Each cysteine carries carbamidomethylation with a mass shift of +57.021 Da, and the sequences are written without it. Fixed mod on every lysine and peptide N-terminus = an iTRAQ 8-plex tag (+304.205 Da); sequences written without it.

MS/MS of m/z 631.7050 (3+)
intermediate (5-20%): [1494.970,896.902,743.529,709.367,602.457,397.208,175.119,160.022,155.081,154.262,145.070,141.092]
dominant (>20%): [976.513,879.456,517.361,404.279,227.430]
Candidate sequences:
1. VLLLSSPGLEELYR | fairly confident
Theoretical neutral mass: 1892.0926 Da
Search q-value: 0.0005
Marked peaks: {"155.081": "internal PG", "175.119": "y1", "397.208": "internal PGLE", "404.279": "b1", "517.361": "b2", "602.457": "a3", "743.529": "b4", "879.456": "y7", "976.513": "y8"}

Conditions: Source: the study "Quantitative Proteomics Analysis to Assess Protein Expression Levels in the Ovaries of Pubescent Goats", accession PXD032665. This sample is of Capra hircus origin. Digested with trypsin. The data come from Q Exactive HF.